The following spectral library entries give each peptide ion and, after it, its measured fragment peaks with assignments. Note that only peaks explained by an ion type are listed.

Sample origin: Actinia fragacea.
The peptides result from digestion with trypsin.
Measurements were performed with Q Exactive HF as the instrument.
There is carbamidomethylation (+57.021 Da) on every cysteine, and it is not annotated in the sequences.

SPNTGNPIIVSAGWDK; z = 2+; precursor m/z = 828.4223
[129.102 10.6] <y1-H2O>
[130.086 5.0] <y1-NH3>
[147.112 6.2] <y1>
[157.096 20.1] <a2>
[159.091 6.1] <immonium W>
[183.148 4.8] <internal PI-CO>
[184.108 5.4] <internal PN-CO>
[185.091 17.6] <b2>
[211.143 5.6] <internal PI>
[212.102 11.3] <internal PN>
[216.097 6.9] <internal NT>
[262.138 11.7] <y2>
[281.123 5.0] <b3-H2O>
[299.134 8.0] <b3>
[370.170 7.3] <internal PNTG>
[382.170 5.5] <b4-H2O>
[400.181 10.3] <b4>
[439.191 6.4] <b5-H2O>
[457.200 6.3] <b5>
[484.209 5.2] <internal PNTGN>
[505.237 17.6] <y4>
[543.248 4.8] <a6>
[553.232 8.7] <b6-H2O>
[554.216 14.7] <b6-NH3>
[571.243 20.0] <b6>
[576.275 11.2] <y5>
[663.306 36.2] <y6>
[762.373 29.5] <y7>
[875.459 20.2] <y8>
[988.538 4.9] <y9>
[1085.593 100.0] <y10>
[1199.643 12.9] <y11>
[1256.656 24.1] <y12>
[1357.708 14.0] <y13>
[1471.751 10.2] <y14>
Est. probability: 99%

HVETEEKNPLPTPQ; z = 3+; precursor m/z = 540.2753
[101.071 4.1] <immonium Q>
[102.055 6.2] <immonium E>
[110.071 49.0] <immonium H>
[130.049 6.7] <y1-NH3>
[147.076 31.5] <y1>
[171.112 5.8] <internal PT-CO>
[181.096 5.2] <internal PT-H2O>
[183.148 9.8] <internal PL-CO>
[199.106 4.9] <internal PT>
[209.139 23.4] <a2>
[211.143 5.0] <internal PL>
[212.102 27.7] <internal NP>
[227.101 11.3] <y2-NH3>
[237.133 28.2] <b2>
[244.128 100.0] <y2>
[325.185 59.3] <internal NPL>
[348.165 6.6] <b3-H2O>
[366.175 3.9] <b3>
[424.216 7.0] <y4-H2O>
[475.219 4.1] <b8-H2O^2+>
[484.225 6.4] <b8^2+>
[524.237 5.6] <b9-NH3^2+>
[532.751 6.8] <b9^2+>
[580.781 4.9] <b10-NH3^2+>
[581.280 5.3] <b10-NH3^2+ iso1>
[589.292 5.9] <b10^2+>
[596.262 4.3] <b5>
[725.302 10.1] <b6>
[853.397 6.8] <b7>
Est. probability: 99%

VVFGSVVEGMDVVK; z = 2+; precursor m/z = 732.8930
[104.053 8.7] <immonium M>
[120.080 54.9] <immonium F>
[129.102 20.5] <y1-H2O>
[130.086 11.5] <y1-NH3>
[147.112 21.9] <y1>
[171.148 100.0] <a2>
[187.107 8.7] <internal SV>
[199.143 68.7] <b2>
[205.097 16.7] <internal FG>
[246.180 12.3] <y2>
[274.118 16.8] <internal FGS-H2O>
[292.128 14.5] <internal FGS>
[343.196 9.1] <internal GSVV>
[391.196 11.0] <internal VFGS>
[403.164 14.7] <internal GMDV>
[460.275 13.9] <y4>
[462.268 8.7] <a5>
[472.251 10.4] <b5-H2O>
[490.263 10.0] <b5>
[648.335 44.2] <y6>
[759.366 10.8] <y7-H2O>
[777.377 47.9] <y7>
[876.445 77.0] <y8>
[975.516 21.9] <y9>
[1062.544 24.0] <y10>
[1119.564 48.8] <y11>
[1266.633 68.8] <y12>
Est. probability: 99%